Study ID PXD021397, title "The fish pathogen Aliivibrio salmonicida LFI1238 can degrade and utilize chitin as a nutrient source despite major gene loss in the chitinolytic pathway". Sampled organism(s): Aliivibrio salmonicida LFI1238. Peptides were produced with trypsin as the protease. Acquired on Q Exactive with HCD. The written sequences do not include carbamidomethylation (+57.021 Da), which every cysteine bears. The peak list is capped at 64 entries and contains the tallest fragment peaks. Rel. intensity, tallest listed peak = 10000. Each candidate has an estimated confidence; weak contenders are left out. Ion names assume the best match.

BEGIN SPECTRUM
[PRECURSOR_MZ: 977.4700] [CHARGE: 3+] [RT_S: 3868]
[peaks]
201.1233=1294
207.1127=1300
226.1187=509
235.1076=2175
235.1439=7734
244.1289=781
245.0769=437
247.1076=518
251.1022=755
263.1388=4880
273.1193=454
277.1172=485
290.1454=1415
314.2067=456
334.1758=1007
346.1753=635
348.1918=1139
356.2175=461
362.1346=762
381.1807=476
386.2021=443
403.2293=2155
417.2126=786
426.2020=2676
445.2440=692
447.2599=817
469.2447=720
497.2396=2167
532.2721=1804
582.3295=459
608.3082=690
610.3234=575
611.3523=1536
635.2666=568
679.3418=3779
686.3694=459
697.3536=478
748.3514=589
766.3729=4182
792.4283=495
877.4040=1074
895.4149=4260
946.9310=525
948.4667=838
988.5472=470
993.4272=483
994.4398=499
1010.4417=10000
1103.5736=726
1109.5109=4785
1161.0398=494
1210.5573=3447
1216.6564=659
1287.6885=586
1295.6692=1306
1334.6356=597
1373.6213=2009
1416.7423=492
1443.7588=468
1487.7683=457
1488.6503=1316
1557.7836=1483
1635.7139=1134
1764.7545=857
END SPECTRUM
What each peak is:
y2	290.1454
y3	403.2293
y4	532.2721
y5	679.3418
y6	766.3729
y7	895.4149
y8	1010.4417
y9	1109.5109
y10	1210.5573
y11	1373.6213
y12	1488.6503
y13	1635.7139
y14	1764.7545
y15^2+	946.9310
y19^2+	1161.0398
y22^2+	1334.6356
b2	263.1388
b3	426.2020
b4	497.2396
b5	610.3234
b6	697.3536
b13	1557.7836
y2-17	273.1193
y3-17	386.2021
y7-18	877.4040
b7-18	792.4283
a2	235.1439
a4	469.2447
a5	582.3295
internal-LS	201.1233
internal-YA-28	207.1127
internal-YA	235.1076
internal-DK	244.1289
internal-DE	245.0769
internal-EF	277.1172
internal-LSL	314.2067
internal-VYA	334.1758
internal-YAL	348.1918
internal-VYAL	447.2599
Candidates:
#1 YVYALSLLDKEFDYTVDESFELDR	99%
Elemental formula: C135H196N28O45; Share of listed intensity explained: 82%; Bond coverage: 19 of 23; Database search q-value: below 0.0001; Observed mass: 2929.388 Da